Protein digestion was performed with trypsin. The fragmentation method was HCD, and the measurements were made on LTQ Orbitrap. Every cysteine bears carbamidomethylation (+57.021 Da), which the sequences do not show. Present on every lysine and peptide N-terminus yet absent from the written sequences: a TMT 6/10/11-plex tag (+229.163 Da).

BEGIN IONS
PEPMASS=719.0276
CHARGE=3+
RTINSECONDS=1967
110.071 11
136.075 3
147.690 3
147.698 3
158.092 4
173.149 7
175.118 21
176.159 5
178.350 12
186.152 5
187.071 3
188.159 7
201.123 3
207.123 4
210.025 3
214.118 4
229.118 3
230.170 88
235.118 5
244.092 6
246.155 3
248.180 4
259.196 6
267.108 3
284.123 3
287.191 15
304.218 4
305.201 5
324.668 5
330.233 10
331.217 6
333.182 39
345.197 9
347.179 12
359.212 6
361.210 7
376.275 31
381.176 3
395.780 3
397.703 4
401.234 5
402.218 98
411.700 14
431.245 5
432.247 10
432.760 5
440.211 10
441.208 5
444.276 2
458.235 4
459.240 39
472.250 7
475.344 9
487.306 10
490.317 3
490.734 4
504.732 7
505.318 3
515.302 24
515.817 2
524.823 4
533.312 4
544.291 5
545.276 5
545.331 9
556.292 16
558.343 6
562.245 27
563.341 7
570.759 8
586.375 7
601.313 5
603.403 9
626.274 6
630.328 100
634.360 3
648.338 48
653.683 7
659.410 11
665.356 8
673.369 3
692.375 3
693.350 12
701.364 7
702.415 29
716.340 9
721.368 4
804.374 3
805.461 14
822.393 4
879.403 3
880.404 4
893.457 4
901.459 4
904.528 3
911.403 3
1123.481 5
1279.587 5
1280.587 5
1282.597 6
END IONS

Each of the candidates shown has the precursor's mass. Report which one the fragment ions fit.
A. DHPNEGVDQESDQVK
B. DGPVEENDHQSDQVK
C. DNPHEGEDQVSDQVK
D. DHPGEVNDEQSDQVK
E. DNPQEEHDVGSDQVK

It's C: DNPHEGEDQVSDQVK.

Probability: 99%
Ion assignments:
intact tag	230.170
b2	459.240
y1	376.275
b8++	562.245
b3	556.292
y5	805.461
b5++	411.700
b4	693.350
b4++	347.179
immonium H	110.071
b6++	440.211
b1	345.197
y3	603.403
y2	475.344
a4	665.356
y3-NH3	586.375
b7++	504.732
b9++	626.274
a2	431.245
b8	1123.481
b5	822.393
y6	904.528